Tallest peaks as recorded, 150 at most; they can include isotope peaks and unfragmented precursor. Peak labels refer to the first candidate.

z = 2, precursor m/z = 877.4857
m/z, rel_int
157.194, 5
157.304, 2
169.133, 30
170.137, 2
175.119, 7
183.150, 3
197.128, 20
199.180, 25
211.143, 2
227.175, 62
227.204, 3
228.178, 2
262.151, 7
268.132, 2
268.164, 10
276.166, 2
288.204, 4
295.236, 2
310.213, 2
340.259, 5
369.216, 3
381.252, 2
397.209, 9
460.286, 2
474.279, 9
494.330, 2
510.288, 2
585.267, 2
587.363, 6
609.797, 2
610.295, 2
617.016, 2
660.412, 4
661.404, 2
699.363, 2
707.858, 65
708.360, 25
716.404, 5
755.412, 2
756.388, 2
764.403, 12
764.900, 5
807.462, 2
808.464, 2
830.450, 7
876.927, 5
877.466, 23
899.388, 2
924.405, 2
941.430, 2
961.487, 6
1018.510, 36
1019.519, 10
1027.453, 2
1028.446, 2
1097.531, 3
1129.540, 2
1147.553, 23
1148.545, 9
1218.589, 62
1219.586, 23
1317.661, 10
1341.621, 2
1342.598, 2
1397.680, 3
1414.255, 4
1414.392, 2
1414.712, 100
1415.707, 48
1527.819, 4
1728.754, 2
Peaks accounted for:
* 175.119 = y1
* 288.204 = y2
* 474.279 = y3
* 587.363 = y4
* 716.404 = y5
* 830.450 = y6
* 961.487 = y7
* 1018.510 = y8
* 1147.553 = y9
* 1218.589 = y10
* 609.797 = y10(2+)
* 1317.661 = y11
* 1414.712 = y12
* 707.858 = y12(2+)
* 764.403 = y13(2+)
* 227.175 = b2
* 340.259 = b3
* 1129.540 = y9-H2O
* 1397.680 = y12-NH3
* 199.180 = a2
* 169.133 = int(PV-CO)
* 183.150 = int(IP-CO)
* 197.128 = int(PV)
* 211.143 = int(IP)
* 268.164 = int(PVA)
* 310.213 = int(IPV)
* 381.252 = int(IPVA)
* 397.209 = int(PVAE)
* 585.267 = int(PVAEGM)
* 170.137 = int(PV-CO) iso1
* 228.178 = b2 iso1
* 610.295 = y10(2+) iso1
* 708.360 = y12(2+) iso1
* 764.900 = y13(2+) iso1
* 1019.519 = y8 iso1
* 1219.586 = y10 iso1
* 1415.707 = y12 iso1
Best match: LLIPVAEGMNEIWLR
How sure: 99%
Also possible: none in contention
Chemical formula: C81H132N20O21S
Explained intensity: 85%
Bonds covered: 13 of 14
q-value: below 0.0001
Precursor neutral mass: 1752.957 Da
Order not shown by the fragments: none

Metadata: Organism(s): Cricetulus griseus. Conditions of this sample: strain: CHO-K1 (monoclonal antibody producing); material: cells; medium: SFM-II; treatment: temperature shift to 31 °C. Protein digestion was performed with trypsin. The fragmentation method was HCD, and the measurements were made on Orbitrap Eclipse.